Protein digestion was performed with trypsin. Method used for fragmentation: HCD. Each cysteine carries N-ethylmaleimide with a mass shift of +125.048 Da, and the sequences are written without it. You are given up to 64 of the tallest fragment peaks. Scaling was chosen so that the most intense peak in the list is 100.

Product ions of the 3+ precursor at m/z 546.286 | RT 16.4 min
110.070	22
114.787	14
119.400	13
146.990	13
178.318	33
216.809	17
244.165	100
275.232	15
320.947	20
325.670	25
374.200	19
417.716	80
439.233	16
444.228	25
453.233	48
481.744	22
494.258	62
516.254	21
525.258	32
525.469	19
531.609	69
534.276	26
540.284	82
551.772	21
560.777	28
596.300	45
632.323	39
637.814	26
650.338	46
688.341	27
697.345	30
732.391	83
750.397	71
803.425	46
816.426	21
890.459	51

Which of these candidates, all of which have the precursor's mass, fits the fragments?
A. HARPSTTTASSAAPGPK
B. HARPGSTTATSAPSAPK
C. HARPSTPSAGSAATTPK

C: HARPSTPSAGSAATTPK.

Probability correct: 99%
Assignments: [(244.165, "y2"), (732.391, "y8"), (540.284, "precursor-H2O+++"), (417.716, "b8++"), (750.397, "y16++"), (494.258, "y11++"), (890.459, "y10"), (453.233, "b9++"), (803.425, "y9"), (650.338, "b6"), (596.300, "b13++"), (632.323, "b6-H2O"), (525.258, "b11++"), (697.345, "b15++"), (560.777, "b12++"), (688.341, "b15-H2O++"), (637.814, "b14-H2O++"), (444.228, "b9-H2O++"), (325.670, "b6++"), (481.744, "b10++"), (110.070, "imm(H)"), (551.772, "b12-H2O++"), (516.254, "b11-H2O++"), (374.200, "b7++")]